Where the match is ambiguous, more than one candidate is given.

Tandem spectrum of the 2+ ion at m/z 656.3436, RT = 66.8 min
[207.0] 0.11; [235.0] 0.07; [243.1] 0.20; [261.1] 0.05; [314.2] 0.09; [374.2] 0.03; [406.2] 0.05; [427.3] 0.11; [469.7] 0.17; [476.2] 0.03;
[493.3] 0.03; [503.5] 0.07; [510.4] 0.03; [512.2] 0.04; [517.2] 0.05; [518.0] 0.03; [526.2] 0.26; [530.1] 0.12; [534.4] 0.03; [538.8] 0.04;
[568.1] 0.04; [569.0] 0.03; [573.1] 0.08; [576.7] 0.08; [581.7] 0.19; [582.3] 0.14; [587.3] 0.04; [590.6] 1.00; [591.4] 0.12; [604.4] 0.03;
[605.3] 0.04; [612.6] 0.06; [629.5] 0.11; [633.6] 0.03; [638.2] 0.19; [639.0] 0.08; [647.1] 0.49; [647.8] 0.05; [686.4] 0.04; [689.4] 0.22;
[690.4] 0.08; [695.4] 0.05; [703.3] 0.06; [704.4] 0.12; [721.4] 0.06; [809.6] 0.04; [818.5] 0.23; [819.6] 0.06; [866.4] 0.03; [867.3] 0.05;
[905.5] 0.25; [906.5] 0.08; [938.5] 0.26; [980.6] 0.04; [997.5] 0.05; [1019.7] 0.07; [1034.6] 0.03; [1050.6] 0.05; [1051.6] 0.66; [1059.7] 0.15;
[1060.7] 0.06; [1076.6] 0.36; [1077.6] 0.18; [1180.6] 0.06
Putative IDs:
- R(+10)ITEANNEIEL 99%
Modified residues: a heavy SILAC label on R1
Monoisotopic mass: 1310.6706 Da
Intensity explained: 28%
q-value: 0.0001
Taxon: Staphylococcus aureus
Order taken from the database: R1-E4, A5-N6
Annotated peaks: 243.1 (y2-18), 261.1 (y2), 374.2 (y3), 469.7 (b8^2), 493.3 (b4-17), 503.5 (y4), 510.4 (b4), 647.1 (precursor-18^2), 695.4 (b6), 809.6 (b7), 938.5 (b8), 1034.6 (b9-17), 1051.6 (b9), 1180.6 (b10)

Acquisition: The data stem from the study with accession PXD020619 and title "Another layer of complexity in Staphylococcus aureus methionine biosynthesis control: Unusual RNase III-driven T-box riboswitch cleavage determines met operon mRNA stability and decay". Sample species: Staphylococcus aureus subsp. aureus str. Newman. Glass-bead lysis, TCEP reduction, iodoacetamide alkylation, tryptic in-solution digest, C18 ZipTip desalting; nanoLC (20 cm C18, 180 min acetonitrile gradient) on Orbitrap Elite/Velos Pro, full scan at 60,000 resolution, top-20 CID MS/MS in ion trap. Proteins were proteolysed with trypsin. Peptide fragmentation: CID. Fragment tolerance: 0.5 m/z.